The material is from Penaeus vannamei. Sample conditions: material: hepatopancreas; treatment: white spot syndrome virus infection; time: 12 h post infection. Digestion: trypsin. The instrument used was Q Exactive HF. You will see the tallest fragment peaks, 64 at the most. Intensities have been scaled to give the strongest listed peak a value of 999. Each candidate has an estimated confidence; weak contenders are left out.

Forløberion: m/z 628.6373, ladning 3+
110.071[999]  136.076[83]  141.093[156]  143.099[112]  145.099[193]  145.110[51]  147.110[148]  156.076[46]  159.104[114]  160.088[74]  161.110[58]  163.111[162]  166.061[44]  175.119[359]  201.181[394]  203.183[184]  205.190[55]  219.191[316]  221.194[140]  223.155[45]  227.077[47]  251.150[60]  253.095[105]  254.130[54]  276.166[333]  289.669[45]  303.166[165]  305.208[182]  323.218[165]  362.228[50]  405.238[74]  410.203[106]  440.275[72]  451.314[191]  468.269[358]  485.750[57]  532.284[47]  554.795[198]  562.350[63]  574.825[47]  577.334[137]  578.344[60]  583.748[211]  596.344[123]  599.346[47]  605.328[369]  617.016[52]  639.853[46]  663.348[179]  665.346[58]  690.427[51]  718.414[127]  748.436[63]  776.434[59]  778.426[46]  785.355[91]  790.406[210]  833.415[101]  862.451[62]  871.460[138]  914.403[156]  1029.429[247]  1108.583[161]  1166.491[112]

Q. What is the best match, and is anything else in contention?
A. (itraq8)-YHIHDESC(cam)YTVR (very high, 99%)

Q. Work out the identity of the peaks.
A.
m/z 110.071: H immonium
m/z 136.076: Y immonium
m/z 175.119: y1
m/z 303.166: b2++
m/z 305.208: intact tag
m/z 440.275: a1
m/z 468.269: b1
m/z 485.750: b5++
m/z 577.334: a2
m/z 583.748: y9++
m/z 605.328: b2
m/z 690.427: a3
m/z 718.414: b3
m/z 785.355: y6
m/z 914.403: y7
m/z 1029.429: y8
m/z 1166.491: y9

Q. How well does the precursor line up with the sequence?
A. Theory gives m/z 628.6386; the error is then -2.0 ppm.

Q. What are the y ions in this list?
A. y1, y6, y7, y8 and y9.

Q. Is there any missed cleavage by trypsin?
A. It has none.

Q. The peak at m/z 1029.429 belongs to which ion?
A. mz=1029.429; ion=y8; description=the last 8 residues (DESCYTVR), charge 1+